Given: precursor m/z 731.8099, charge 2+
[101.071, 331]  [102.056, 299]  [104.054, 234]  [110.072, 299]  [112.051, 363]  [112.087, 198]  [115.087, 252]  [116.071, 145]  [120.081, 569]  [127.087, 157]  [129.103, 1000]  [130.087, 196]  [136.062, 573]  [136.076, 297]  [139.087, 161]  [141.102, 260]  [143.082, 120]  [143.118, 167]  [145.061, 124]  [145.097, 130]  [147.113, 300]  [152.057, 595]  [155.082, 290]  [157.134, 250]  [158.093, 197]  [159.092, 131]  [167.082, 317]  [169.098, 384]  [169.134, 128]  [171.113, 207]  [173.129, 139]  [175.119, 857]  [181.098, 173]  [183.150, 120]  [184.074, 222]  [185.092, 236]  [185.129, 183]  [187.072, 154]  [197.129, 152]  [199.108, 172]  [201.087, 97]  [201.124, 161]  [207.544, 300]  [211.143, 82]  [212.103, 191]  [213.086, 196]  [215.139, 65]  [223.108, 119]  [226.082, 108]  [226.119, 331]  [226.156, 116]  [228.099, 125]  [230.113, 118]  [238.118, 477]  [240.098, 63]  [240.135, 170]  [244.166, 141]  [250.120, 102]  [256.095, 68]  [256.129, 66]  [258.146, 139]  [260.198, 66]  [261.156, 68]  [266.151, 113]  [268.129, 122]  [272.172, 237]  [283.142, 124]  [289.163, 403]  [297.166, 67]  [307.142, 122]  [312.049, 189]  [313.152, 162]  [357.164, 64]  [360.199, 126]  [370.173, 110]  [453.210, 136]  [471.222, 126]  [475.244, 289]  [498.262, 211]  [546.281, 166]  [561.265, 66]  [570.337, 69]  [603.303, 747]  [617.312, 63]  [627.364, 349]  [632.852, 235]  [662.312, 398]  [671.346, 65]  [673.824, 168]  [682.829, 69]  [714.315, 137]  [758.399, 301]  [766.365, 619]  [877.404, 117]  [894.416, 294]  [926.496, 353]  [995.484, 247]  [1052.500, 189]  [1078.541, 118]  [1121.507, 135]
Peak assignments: 289.16: y3 | 475.24: y4 | 546.28: y5 | 603.30: y6 | 766.37: y7 | 894.42: y8 | 995.48: y9 | 1052.50: y10 | 145.06: b2 | 877.40: y8-NH3 | 1121.51: y11-H3PO4 | 561.27: y11-H3PO4²⁺ | 226.12: b3-H2O | 313.15: b4-H3PO4 | 370.17: b5-H3PO4 | 471.22: b6-H3PO4 | 682.83: precursor-H3PO4²⁺ | 101.07: Q immonium | 112.09: R-NH3 immonium | 136.08: Y immonium | 159.09: W immonium
Peptide call: SGVS[+79.9663]GTQYGAWGRG [95%]
Modifications: phosphorylation on S4
Formula: C59H88N19O23P
Mass error: +1.0 ppm
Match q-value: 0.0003
Protein match: Vacuolar morphogenesis protein AvaB (NCU01539, F5HBK9)
Protein positions: 1125-1138
Protein's organism: Neurospora crassa

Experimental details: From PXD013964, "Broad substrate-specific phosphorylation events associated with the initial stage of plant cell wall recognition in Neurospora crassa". The biological source of the sample is Neurospora crassa. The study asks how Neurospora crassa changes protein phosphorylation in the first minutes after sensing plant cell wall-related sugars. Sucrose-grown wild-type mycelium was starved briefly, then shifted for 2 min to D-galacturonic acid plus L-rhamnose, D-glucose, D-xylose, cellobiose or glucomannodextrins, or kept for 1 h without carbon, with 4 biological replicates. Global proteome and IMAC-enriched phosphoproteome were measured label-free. Recorded for this sample: strain: FGSC 2489; genotype: wild type; medium: Vogel's salts, pre-grown on 2% sucrose; treatment: D-galacturonic acid + L-rhamnose; dose: 1 mM each; time: 2 minute; extract: IMAC phosphopeptide enrichment. Proteolytic enzyme: trypsin. Instrument used: Q Exactive.